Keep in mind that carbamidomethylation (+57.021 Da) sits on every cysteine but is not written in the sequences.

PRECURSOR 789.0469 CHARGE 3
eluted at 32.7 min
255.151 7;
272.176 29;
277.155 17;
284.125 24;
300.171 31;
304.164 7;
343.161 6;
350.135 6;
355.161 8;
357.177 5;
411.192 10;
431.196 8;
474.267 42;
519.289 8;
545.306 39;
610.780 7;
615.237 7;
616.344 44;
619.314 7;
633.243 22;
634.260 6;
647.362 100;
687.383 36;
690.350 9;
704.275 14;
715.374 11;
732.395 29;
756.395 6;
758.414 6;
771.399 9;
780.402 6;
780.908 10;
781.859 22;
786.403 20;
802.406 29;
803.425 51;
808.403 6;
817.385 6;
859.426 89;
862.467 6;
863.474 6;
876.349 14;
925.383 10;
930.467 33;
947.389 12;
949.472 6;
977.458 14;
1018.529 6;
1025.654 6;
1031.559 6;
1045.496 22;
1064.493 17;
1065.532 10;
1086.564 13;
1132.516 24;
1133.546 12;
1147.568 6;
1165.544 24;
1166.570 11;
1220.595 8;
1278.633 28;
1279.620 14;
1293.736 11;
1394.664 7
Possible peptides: {"YLLENVAPADFSDAGDAAAGLER": "near certain"}
Elemental formula: C103H157N27O37
Mass error: -1.9 ppm
Share of listed intensity explained: 54%
Backbone bonds with an ion: 15 of 22
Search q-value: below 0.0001
Order not fixed by the main ion series: Y1-L2, L3-E4, N5-V6, P8-D10, G20-L21, E22-R23
Matched peaks: 304.164: y2, 474.267: y4, 545.306: y5, 616.344: y6, 687.383: y7, 802.406: y8, 859.426: y9, 930.467: y10, 1045.496: y11, 1132.516: y12, 781.859: y16^2, 817.385: y17^2, 277.155: b2, 519.289: b4, 732.395: b6, 803.425: b7, 1086.564: b10, 715.374: b6-NH3, 786.403: b7-NH3, 284.125: int(PAD), 343.161: int(ENV), 350.135: int(DFS), 355.161: int(APAD), 357.177: int(LEN), 431.196: int(PADF)

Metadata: Material from Myxococcus xanthus DK 1622 was analysed. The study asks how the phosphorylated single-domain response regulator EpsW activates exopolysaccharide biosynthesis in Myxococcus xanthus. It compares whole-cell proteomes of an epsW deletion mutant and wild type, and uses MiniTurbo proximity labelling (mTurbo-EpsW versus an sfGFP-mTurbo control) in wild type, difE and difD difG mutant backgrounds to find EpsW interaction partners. Conditions of this sample: strain: DK1622 background; material: cells. Proteolytic enzyme: trypsin. Setup: Orbitrap Exploris 480, HCD.